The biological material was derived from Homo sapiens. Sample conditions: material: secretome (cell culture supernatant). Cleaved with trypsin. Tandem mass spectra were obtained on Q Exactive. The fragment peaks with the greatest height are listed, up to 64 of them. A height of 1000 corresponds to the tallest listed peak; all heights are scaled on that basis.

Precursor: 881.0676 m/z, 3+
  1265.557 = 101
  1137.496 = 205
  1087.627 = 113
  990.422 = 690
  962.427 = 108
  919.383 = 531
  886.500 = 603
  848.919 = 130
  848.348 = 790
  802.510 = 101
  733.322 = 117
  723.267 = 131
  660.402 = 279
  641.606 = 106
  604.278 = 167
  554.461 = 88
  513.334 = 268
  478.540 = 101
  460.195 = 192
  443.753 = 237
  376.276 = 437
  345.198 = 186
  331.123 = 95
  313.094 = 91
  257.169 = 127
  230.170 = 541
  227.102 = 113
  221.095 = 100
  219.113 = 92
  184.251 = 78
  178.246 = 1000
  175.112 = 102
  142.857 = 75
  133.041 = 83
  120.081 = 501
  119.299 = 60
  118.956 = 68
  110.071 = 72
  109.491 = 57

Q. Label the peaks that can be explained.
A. y1+ at 376.276, y2+ at 513.334, y2++ at 257.169, y3+ at 660.402, y5+ at 886.500, y5++ at 443.753, b1+ at 345.198, b4+ at 604.278, b5+ at 733.322, b6+ at 848.348, b7+ at 919.383, b8+ at 990.422, b9+ at 1137.496, b11+ at 1265.557, a8+ at 962.427, internal-AF at 219.113, internal-PE at 227.102, internal-SQD at 331.123, imm(H) at 110.071, imm(F) at 120.081, whole tag at 230.170

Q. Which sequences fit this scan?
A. [TMT6plex]-DGSDEDAAFAGC[Carbamidomethyl]SQDPEFHK[TMT6plex]
Certainty: 99%

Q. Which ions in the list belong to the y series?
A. y1, y2, y3 and y5.

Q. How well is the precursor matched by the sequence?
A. By calculation the m/z is 881.0674, which means an error of +0.2 ppm.

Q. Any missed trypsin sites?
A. The peptide contains none.